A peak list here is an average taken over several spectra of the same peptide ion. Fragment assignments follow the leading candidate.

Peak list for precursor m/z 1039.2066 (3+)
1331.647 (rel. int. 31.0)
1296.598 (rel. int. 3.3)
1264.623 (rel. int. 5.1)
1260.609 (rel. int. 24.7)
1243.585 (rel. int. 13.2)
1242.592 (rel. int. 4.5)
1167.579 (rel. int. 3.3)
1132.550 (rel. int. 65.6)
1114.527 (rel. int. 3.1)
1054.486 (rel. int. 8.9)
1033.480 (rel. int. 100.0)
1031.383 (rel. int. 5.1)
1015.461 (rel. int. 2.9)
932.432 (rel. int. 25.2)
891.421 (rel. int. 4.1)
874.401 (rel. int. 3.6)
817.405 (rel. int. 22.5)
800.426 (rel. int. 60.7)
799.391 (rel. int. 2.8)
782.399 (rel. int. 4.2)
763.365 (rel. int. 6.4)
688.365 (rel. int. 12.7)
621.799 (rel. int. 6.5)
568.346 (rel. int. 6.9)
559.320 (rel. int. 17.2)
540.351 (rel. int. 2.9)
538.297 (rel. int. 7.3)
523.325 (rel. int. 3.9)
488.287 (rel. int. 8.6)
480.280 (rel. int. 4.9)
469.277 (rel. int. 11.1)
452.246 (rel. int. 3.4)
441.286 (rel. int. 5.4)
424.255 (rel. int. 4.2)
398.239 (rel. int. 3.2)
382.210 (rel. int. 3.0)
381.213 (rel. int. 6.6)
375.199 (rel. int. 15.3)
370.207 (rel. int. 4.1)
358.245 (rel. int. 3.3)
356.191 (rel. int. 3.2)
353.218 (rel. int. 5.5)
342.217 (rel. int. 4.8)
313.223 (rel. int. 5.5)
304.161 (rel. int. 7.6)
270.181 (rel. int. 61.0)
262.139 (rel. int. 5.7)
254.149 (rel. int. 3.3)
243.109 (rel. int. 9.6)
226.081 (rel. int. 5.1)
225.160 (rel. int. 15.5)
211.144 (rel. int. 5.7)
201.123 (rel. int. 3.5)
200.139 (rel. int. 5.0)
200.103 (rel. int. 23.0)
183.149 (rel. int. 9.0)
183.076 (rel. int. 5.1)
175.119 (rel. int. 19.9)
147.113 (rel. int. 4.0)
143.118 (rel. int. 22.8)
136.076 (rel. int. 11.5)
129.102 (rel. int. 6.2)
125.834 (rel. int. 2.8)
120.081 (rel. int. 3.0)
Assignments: {"y1": 175.119, "int AQ": 200.103, "int VT": 201.123, "int GLV": 270.181, "y2": 304.161, "int QLQ": 370.207, "y3": 375.199, "int VAQV": 398.239, "y4": 488.287, "y5": 559.320, "y11-H2O^2": 621.799, "y6": 688.365, "y7-H2O": 799.391, "y7": 817.405, "y8": 932.432, "y9-H2O": 1015.461, "y9": 1033.480, "y10": 1132.550, "y11-H2O": 1242.592, "y11-NH3": 1243.585, "y11": 1260.609, "y12": 1331.647}
Best match: M(ox)ASSNLIKQLQERGLVAQVTDEEALAER 90%
Modified residues: oxidation on M1 | Formula: C130H223N39O47S | Theoretical neutral mass: 3114.5979 Da | Organism: Escherichia coli

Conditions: The specimen is from Escherichia coli. Note that fragmentation was by HCD.